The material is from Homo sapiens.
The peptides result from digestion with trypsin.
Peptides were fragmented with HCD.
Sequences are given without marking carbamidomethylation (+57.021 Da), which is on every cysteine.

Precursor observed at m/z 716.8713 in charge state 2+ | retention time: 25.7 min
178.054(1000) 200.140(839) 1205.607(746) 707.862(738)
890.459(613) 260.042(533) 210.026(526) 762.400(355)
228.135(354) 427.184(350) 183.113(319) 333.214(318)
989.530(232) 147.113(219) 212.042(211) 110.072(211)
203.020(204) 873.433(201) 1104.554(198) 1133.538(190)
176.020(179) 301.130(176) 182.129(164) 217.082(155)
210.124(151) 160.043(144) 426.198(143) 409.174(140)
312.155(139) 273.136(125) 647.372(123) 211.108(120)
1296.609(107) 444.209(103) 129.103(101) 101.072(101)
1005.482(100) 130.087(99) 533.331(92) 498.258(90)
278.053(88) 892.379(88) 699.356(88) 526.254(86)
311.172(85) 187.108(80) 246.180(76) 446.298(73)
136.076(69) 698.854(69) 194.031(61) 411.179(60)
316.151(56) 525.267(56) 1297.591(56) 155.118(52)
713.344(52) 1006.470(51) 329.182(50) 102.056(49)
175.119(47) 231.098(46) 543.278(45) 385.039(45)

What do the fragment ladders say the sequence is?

Neutral precursor mass: 1431.728 Da, from m/z 716.8713 at charge 2+.

y ladder as read from the C-terminus, with water plus a proton (19.018) as the base:
y1 147.113: +128.095 = K
y2 246.180: +99.067 = V
y3 333.214: +87.034 = S
y4 446.298: +113.084 = L/I
y5 533.331: +87.033 = S
y6 647.372: +114.041 = N
y7 762.400: +115.028 = D
y8 890.459: +128.059 = Q
y9 989.530: +99.071 = V
y10 1104.554: +115.024 = D
y11 1205.607: +101.053 = T
Step from the last y ion to MH+: 227.13 = a gap that may be A + R, or L/I + N, or Q + V (this step gives no order)

b ions in order from the N-terminus, measured from a proton (1.007):
b2 228.135: +227.128 = a gap that may be A + R, or L/I + N, or Q + V (this step gives no order)
b3 329.182: +101.047 = T
b4 444.209: +115.027 = D
b5 543.278: +99.069 = V

Combined: <227.128>TDVQDNSLSVK. These steps give only the mass of each gap. Leu and Ile weigh the same, so both are written L.

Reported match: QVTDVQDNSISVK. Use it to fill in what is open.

The gap of 227.128 is QV, calculated 227.127.
The peptide's calculated mass is 1431.721 Da.

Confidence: very strong
Peak assignments: a1 101.07; y1-H2O 129.10; y1-NH3 130.09; y1 147.11; internal SV 187.11; a2 200.14; b2-H2O 210.12; b2-NH3 211.11; internal TD 217.08; b2 228.14; y2 246.18; b3-H2O 311.17; b3-NH3 312.16; internal VTD 316.15; b3 329.18; y3 333.21; b4-H2O 426.20; b4-NH3 427.18; b4 444.21; y4 446.30; b5-H2O 525.27; b5-NH3 526.25; y5 533.33; b5 543.28; y6 647.37; prec-H2O^2+ 707.86; y7 762.40; y8-NH3 873.43; y8 890.46; y9 989.53; y10 1104.55; y11 1205.61